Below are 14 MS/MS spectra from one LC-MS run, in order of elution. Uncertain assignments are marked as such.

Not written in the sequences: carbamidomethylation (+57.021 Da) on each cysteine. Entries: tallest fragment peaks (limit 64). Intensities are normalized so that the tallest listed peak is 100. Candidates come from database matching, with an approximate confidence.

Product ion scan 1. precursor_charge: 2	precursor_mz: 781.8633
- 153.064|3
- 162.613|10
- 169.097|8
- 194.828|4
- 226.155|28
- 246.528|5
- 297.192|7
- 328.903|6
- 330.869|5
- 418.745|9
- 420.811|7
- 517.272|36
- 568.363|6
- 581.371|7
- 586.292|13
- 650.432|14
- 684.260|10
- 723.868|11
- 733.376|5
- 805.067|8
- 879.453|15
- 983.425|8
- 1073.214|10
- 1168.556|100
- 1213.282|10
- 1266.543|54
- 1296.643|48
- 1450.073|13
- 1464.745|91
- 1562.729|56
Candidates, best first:
1. APKPGEALDS[Phospho]PTGSR: strong
Modified residues: phosphorylation on S10 | Cleavages seen: 5 of 14 | Neutral mass: 1561.712 Da
Assigned peaks:
ion	m/z
y12-H3PO4	1168.556
p	1562.729
y12	1266.543
y13-H3PO4	1296.643
y5	517.272
internal PK	226.155
b9	879.453
y6-H3PO4	586.292
y6	684.260
b2	169.097
y9	983.425
b3	297.192

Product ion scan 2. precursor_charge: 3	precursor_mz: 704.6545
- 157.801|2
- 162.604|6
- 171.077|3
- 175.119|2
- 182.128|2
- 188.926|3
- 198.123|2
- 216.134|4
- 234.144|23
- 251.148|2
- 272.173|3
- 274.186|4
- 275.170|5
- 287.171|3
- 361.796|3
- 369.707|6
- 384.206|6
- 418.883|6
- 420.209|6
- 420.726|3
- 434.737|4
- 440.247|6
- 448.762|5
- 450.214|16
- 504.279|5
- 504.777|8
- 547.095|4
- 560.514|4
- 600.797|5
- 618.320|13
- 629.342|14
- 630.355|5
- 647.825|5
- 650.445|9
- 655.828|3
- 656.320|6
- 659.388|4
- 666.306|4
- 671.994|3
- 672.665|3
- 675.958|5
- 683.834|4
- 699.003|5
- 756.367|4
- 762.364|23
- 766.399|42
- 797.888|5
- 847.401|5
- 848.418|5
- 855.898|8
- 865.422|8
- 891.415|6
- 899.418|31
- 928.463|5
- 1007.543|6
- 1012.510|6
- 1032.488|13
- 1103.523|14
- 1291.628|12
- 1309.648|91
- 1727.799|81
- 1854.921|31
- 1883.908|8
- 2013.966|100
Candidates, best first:
1. SAKSEES[Phospho]LTSLHNVEGESK: moderate
2. SAKS[Phospho]EESLTSLHNVEGESK: very weak
Neutral mass: 2110.942 Da
Assigned peaks under the best match:
ion	m/z
y16-H3PO4	1727.799
y8	899.418
y7	762.364
y2	234.144
y8++	450.214
y9	1012.510
y4	420.209
y11++	600.797
y17-H3PO4++	928.463
b15-H3PO4++	797.888
y14-H3PO4++	756.367
b13-H3PO4++	683.834
y2-H2O	216.134
p-H3PO4+++	671.994
b3	287.171

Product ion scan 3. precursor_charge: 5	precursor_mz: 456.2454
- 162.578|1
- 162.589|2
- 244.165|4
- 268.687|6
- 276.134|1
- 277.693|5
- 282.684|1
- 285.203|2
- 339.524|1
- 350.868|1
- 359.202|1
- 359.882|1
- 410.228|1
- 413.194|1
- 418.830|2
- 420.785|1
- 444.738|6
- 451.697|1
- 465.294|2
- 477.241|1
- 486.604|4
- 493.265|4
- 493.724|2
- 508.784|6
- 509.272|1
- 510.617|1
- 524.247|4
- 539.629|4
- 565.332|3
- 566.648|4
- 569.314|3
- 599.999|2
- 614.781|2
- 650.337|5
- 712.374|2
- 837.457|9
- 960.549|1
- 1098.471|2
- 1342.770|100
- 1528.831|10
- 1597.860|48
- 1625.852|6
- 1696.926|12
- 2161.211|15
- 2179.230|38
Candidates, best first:
1. RKPT[Phospho]VSADGRLPFSVARPSR: moderate
2. RKPTVS[Phospho]ADGRLPFSVARPSR: very weak
Neutral mass: 2276.191 Da
Assigned peaks under the best match:
ion	m/z
y12	1342.770
y15-H2O	1597.860
y16-H2O	1696.926
y14	1528.831
b8-H3PO4	837.457
y9++	508.784
y13+++	486.604
y10++	565.332
y5-NH3	569.314
b4-H3PO4	465.294
b2	285.203
y9+++	339.524
y3	359.202
b5-H3PO4++	282.684

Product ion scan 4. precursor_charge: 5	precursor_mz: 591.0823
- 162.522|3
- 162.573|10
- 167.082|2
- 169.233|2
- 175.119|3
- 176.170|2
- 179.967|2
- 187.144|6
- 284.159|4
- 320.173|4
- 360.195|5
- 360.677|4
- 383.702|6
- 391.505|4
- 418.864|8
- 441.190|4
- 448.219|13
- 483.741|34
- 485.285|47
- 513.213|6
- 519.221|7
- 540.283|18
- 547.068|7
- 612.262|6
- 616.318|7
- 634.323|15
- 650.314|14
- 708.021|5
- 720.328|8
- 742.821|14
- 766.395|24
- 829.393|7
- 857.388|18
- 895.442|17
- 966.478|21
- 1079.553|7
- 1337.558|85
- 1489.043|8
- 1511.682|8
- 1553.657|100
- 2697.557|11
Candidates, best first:
1. YRPSSEHHNDNFSLSTIAEGSHPNVR: very strong
Modified residues: none | Cleavages seen: 13 of 25 | Neutral mass: 2950.375 Da
Assigned peaks:
ion	m/z
b13-H2O	1553.657
b11	1337.558
y4	485.285
y9++	483.741
y7	766.395
y9	966.478
y10++	540.283
b7	857.388
y8	895.442
y12++	634.323
b12++	742.821
y8++	448.219
b6	720.328
a7	829.393
y10	1079.553
y7++	383.702
b10++	612.262
b2	320.173
y1	175.119

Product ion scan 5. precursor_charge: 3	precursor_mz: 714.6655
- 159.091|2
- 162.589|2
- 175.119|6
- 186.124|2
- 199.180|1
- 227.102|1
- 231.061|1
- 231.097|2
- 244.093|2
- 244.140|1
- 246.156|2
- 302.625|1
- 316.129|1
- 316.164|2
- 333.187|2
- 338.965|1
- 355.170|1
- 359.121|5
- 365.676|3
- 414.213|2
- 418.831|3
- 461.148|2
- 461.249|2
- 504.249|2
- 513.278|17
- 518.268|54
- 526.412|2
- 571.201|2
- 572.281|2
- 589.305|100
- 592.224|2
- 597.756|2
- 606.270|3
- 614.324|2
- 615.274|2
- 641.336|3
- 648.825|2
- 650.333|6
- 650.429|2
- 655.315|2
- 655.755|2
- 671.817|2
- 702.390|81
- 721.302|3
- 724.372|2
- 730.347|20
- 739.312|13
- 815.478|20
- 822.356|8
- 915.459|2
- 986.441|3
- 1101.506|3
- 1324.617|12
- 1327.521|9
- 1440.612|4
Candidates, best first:
1. SRTS[Phospho]VQTEDDQLIAGQSAR: weak
2. SRT[Phospho]SVQTEDDQLIAGQSAR: very weak
Neutral mass: 2140.975 Da
Assigned peaks under the best match:
ion	m/z
y6	589.305
y7	702.390
y5	518.268
y8	815.478
b5-H3PO4	513.278
b6	739.312
b11	1327.521
b7-H2O	822.356
y1	175.119
internal DDQ	359.121
b12	1440.612
b6-H2O	721.302
b6-H3PO4	641.336
b9-H3PO4	986.441
y3	333.187
b11-NH3++	655.755
b12-H3PO4++	671.817
y6-NH3	572.281
y2	246.156
b11-H3PO4++	615.274
internal DQ	244.093
internal TE	231.097
b4-H3PO4	414.213
y3-NH3	316.164
y4	461.249
internal TEDD	461.148
internal DD	231.061
b2	244.140

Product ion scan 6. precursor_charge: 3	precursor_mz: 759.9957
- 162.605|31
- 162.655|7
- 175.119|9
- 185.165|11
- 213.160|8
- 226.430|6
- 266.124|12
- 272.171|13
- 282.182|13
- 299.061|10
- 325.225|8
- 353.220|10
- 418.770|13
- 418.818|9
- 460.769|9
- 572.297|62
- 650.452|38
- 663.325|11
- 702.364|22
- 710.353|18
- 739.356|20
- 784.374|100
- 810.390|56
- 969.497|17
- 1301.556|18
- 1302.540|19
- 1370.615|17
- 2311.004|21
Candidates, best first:
1. HQPSFAAAPS[Phospho]YEQPDWNPR: moderate
2. HQPSFAAAPSY[Phospho]EQPDWNPR: very weak
Neutral mass: 2276.965 Da
Assigned peaks under the best match:
ion	m/z
y6	784.374
y4	572.297
b8	810.390
b7	739.356
y11-H3PO4	1370.615
y2	272.171
b2	266.124
y1	175.119

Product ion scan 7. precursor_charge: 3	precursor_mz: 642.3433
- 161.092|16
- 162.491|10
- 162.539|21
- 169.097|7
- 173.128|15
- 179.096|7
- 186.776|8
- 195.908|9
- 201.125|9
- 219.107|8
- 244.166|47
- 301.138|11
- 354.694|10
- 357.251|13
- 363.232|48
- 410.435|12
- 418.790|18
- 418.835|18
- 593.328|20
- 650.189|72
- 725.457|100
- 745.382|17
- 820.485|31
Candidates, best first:
1. STSGS[Phospho]PSKFKLPAISLPK: very weak
2. S[Phospho]TSGSPSKFKLPAISLPK: very weak
3. STSGSPS[Phospho]KFKLPAISLPK: very weak
4. STS[Phospho]GSPSKFKLPAISLPK: very weak
Neutral mass: 1924.008 Da
Assigned peaks under the best match:
ion	m/z
y7	725.457
y7++	363.232
y2	244.166
a2	161.092
internal IS-CO	173.128
y3	357.251
internal IS	201.125
internal PA	169.097

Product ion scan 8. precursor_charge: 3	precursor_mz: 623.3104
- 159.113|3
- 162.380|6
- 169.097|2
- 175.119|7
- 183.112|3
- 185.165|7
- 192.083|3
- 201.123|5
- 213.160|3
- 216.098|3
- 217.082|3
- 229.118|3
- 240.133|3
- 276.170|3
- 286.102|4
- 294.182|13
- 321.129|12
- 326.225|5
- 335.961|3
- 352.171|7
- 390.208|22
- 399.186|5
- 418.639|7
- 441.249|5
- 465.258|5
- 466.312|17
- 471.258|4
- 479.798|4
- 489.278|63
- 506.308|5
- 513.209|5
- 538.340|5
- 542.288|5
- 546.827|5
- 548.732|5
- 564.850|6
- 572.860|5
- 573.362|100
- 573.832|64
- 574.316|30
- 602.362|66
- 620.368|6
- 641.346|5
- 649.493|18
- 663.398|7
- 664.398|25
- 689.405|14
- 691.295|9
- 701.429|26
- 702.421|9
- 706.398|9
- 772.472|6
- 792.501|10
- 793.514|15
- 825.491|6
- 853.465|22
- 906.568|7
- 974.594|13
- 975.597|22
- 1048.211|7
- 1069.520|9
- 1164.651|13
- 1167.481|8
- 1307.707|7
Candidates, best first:
1. SES[Phospho]IEKAAEAAVLVSQR: strong
2. S[Phospho]ESIEKAAEAAVLVSQR: very weak
Modified residues: phosphorylation on S3 | Cleavages seen: 8 of 16 | Neutral mass: 1866.909 Da
Assigned peaks under the best match:
ion	m/z
y5	602.362
y4	489.278
y6	701.429
y3	390.208
b11-H3PO4	1069.520
b11	1167.481
y1	175.119
y8-H2O	825.491
y7	772.472
b10++	548.732
b4-H3PO4	399.186
b9++	513.209
b13-H3PO4++	641.346
b3-H3PO4	286.102
b2	217.082

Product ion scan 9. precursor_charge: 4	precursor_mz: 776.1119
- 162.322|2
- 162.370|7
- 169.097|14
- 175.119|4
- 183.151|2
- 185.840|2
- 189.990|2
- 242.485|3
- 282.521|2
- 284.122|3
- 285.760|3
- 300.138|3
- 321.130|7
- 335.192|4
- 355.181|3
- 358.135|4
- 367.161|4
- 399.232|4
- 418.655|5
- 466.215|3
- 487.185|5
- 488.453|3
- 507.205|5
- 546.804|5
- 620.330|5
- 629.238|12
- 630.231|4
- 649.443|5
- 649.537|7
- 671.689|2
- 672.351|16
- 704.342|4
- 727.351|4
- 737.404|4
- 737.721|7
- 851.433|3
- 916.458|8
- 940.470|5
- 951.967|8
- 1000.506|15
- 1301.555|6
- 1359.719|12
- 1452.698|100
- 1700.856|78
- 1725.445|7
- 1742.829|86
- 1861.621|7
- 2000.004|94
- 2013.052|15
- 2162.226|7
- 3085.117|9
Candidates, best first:
1. S[Phospho]PPSPTPADTAPAMPEDNRPSTWALVTSK: weak
2. SPPS[Phospho]PTPADTAPAMPEDNRPSTWALVTSK: very weak
Neutral mass: 3100.418 Da
Assigned peaks under the best match:
ion	m/z
y18	2000.004
y15	1700.856
y18++	1000.506
y12	1359.719
b6-H2O	629.238
y17++	951.967
y16++	916.458
y3	335.192
internal PAM	300.138
internal PAD	284.122

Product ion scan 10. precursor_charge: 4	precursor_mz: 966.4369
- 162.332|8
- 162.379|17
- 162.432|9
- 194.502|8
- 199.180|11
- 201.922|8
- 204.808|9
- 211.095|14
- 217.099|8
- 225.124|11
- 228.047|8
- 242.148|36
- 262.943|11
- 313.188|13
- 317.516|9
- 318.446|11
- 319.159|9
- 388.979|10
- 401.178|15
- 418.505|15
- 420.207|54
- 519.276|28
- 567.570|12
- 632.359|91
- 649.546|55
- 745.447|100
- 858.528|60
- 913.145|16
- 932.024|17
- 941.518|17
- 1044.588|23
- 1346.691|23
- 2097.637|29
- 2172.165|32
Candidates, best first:
1. LQALQMS[Phospho]DEKEEEEYEKEEVGEDGEIILVTGDK: moderate
2. LQALQMSDEKEEEEY[Phospho]EKEEVGEDGEIILVTGDK: very weak
Neutral mass: 3861.718 Da
Assigned peaks under the best match:
ion	m/z
y7	745.447
y6	632.359
y8	858.528
y4	420.207
b2	242.148
y5	519.276
y10	1044.588
b3	313.188
b2-NH3	225.124
y3	319.159

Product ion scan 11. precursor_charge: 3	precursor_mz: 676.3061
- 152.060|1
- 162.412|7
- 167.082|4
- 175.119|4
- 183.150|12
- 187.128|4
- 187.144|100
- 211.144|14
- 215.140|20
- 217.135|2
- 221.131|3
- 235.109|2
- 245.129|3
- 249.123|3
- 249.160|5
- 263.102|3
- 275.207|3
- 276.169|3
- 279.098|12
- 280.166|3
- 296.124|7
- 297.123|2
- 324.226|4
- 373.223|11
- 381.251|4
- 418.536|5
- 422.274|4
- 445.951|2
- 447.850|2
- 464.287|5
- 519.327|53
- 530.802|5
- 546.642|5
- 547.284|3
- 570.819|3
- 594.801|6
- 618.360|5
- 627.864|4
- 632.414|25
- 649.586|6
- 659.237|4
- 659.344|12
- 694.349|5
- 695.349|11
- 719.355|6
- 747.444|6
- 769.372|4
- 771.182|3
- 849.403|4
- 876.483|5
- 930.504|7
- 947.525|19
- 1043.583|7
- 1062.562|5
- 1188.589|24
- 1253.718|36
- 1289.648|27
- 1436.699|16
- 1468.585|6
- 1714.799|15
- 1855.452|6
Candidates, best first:
1. TLYDFTGS[Phospho]DAEDLPFKK: very strong
Modified residues: phosphorylation on S8 | Cleavages seen: 9 of 16 | Neutral mass: 2025.896 Da
Assigned peaks:
ion	m/z
a2	187.144
y4	519.327
y12-H3PO4	1289.648
y5	632.414
y11-H3PO4	1188.589
b2	215.140
y8	947.525
y13-H3PO4	1436.699
y15-H3PO4	1714.799
internal LP	211.144
internal LP-CO	183.150
internal YD	279.098
internal PFK	373.223
y8-NH3	930.504
y11-H3PO4++	594.801
y6	747.444
y7	876.483
y9	1062.562
y3	422.274
internal FK	276.169
internal PF	245.129
y2	275.207
internal FT-CO	221.131
internal DF	263.102
internal FT	249.123
internal DF-CO	235.109
internal PF-CO	217.135

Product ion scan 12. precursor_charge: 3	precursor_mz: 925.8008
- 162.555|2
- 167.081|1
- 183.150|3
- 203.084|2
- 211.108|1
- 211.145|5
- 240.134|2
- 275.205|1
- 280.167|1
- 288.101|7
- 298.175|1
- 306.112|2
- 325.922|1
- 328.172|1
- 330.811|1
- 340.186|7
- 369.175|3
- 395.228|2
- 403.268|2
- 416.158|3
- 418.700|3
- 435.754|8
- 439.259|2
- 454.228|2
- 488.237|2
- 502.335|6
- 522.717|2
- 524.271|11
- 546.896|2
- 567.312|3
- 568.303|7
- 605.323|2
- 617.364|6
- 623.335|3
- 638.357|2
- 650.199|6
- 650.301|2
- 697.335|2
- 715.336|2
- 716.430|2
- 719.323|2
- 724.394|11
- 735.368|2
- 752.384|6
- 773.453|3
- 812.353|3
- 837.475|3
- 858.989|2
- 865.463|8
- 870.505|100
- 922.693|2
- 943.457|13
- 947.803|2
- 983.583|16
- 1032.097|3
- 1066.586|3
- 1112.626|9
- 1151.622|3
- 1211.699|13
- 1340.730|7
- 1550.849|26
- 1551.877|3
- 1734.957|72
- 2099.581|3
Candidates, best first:
1. SSMAGLS[Phospho]VDIPSPLEVELPGVDVQKK: moderate
2. SSMAGLSVDIPS[Phospho]PLEVELPGVDVQKK: very weak
3. SS[Phospho]MAGLSVDIPSPLEVELPGVDVQKK: very weak
4. S[Phospho]SMAGLSVDIPSPLEVELPGVDVQKK: very weak
Neutral mass: 2774.381 Da
Assigned peaks under the best match:
ion	m/z
y8	870.505
y16	1734.957
y14	1550.849
y9	983.583
b10-H3PO4	943.457
y11	1211.699
internal PSPLE	524.271
y10	1112.626
y8++	435.754
y12	1340.730
b3-H2O	288.101
internal PLE	340.186
y4	502.335
y5	617.364
internal IP	211.145
y7	773.453
internal PGVD	369.175
internal IP-CO	183.150
internal PSPLEV	623.335
b5-H2O	416.158
y16-H2O++	858.989
b8-H3PO4	715.336
internal PLEV	439.259
y3	403.268
y6	716.430
internal IPSP	395.228
internal MA	203.084
b3	306.112
internal IPS-H2O	280.167
y2	275.205
internal IPS	298.175

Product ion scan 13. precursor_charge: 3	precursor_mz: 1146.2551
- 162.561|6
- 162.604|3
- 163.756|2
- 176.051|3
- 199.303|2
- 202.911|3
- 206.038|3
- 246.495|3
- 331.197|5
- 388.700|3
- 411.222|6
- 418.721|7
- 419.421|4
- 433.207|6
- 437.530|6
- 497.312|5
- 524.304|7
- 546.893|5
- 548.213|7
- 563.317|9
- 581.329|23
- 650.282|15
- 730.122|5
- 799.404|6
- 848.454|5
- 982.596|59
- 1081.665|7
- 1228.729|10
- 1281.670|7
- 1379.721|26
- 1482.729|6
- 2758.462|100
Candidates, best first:
1. SIS[Phospho]PTLPTSQSPSGSDISLSSVFVPLEAIKPSK: weak
2. S[Phospho]ISPTLPTSQSPSGSDISLSSVFVPLEAIKPSK: very weak
Neutral mass: 3435.743 Da
Assigned peaks under the best match:
ion	m/z
y27	2758.462
y9	982.596
y27++	1379.721
b6-H3PO4	581.329
y11	1228.729
b5-H2O	548.213
y10	1081.665
internal PLEAI	524.304
internal PLEA	411.222
y3	331.197

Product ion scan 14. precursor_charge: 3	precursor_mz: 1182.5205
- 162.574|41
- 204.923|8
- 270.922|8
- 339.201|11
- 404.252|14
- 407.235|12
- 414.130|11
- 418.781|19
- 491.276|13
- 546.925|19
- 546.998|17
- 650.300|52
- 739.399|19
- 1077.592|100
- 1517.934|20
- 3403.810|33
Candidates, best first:
1. YNDLLTLDDLENLTS[Phospho]DQS[Phospho]EEPLQTFSSGLK: very weak
2. YNDLLT[Phospho]LDDLENLTSDQS[Phospho]EEPLQTFSSGLK: very weak
3. YNDLLT[Phospho]LDDLENLTS[Phospho]DQSEEPLQTFSSGLK: very weak
4. YNDLLTLDDLENLT[Phospho]SDQS[Phospho]EEPLQTFSSGLK: very weak
Neutral mass: 3544.540 Da
Assigned peaks under the best match:
ion	m/z
y10	1077.592
y7	739.399
y4	404.252
y5	491.276
internal PLQ	339.201

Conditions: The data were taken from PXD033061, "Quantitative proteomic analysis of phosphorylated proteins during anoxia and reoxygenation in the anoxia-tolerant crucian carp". Species of origin: Carassius carassius. The proteins had been digested by trypsin. Recorded on Q Exactive.